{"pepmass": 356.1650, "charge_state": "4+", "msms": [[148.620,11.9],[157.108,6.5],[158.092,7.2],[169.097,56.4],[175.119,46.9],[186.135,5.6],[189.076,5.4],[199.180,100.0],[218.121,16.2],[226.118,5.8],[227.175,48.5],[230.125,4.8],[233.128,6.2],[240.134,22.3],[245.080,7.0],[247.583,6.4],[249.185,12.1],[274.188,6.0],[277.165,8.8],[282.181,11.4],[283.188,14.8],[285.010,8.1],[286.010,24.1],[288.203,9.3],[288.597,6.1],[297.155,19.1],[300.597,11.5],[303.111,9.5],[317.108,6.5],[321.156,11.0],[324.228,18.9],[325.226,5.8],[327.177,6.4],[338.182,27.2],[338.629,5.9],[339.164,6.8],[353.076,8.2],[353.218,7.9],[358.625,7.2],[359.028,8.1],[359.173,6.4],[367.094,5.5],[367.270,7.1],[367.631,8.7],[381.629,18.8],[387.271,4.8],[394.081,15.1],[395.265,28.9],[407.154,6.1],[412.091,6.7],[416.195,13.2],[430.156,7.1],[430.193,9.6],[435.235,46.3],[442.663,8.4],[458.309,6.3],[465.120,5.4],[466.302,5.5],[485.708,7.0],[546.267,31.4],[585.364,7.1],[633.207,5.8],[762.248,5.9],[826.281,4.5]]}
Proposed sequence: LLPAAGPAGGEPYR with an iron(III) ion in place of three protons (+52.911 Da); the site is not settled
Conf.: good, 90%
Close rivals: none
Peak annotations:
175.119: y_1
338.182: y_2
435.235: y_3
218.121: y_3 2+
227.175: b_2
324.228: b_3
395.265: b_4
466.302: b_5
157.108: y_1-H2O
158.092: y_1-NH3
321.156: y_2-NH3
199.180: a_2
367.270: a_4
169.097: PA internal
226.118: AGP internal
240.134: PAA internal
282.181: LPA internal
297.155: PAAG internal
353.218: LPAA internal

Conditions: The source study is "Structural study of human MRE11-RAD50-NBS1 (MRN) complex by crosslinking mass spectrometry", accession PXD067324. The sample was obtained from Homo sapiens. Recorded for this sample: material: purified recombinant MRN complex with ATM and DNA; strain: Expi293F (expression host); treatment: BS3 crosslinking with 80 bp dsDNA, ATP and ATM; extract: in-gel trypsin digest. The enzyme used for digestion was trypsin. Tandem mass spectra were obtained on Orbitrap Exploris 480. The software merged each recognised isotope cluster into one peak at charge 1.